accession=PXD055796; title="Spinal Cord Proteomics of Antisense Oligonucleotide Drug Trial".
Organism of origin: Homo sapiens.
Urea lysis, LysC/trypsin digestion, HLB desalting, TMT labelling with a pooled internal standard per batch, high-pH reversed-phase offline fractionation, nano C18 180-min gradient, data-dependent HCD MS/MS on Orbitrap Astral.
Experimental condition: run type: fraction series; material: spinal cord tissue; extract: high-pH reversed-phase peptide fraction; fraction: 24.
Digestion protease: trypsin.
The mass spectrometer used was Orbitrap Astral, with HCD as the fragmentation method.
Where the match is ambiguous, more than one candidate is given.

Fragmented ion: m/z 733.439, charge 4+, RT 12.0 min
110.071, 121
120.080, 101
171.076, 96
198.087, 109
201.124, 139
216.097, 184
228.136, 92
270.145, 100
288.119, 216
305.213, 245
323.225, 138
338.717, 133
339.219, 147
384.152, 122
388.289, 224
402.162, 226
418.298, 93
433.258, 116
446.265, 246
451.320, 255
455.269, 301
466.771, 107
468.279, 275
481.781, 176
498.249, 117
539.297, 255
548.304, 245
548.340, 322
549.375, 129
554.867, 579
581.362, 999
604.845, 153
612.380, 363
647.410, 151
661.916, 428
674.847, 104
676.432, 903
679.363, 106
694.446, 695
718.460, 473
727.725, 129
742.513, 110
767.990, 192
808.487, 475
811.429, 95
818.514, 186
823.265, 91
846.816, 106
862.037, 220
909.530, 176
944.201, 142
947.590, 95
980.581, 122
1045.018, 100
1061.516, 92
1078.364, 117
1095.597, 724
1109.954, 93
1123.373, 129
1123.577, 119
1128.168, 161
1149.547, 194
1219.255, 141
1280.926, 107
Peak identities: 198.09 internal-NT-H2O, 201.12 internal-IS, 216.10 internal-NT, 228.14 internal-IN, 288.12 internal-TAD, 305.21 whole tag, 338.72 y_3++, 402.16 internal-NTAD, 451.32 y_1, 468.28 b_1, 554.87 y_4++, 581.36 b_2, 612.38 y_5++, 661.92 y_6++, 676.43 y_3, 694.45 b_3, 718.46 y_7++, 767.99 y_8++, 808.49 b_4, 818.51 y_9++, 862.04 y_10++, 909.53 b_5, 980.58 b_6, 1095.60 b_7, 1128.17 b_15++
Proposed peptide: [+304.2071]-YIINTADISTVIVDK[+304.2071]PQK[+304.2071]
Estimated confidence: almost certain, 99%
PTMs: a TMTpro tag on the N-terminus, a TMTpro tag on K15 and a TMTpro tag on K18 | Molecular formula: C115[13C]21H227N25[15N]6O38 | Bond coverage: 16 of 17 | Source protein: Long-chain-fatty-acid--CoA ligase 6 (ACSL6, Q9UKU0) | Location: 188-205 | Organism: Homo sapiens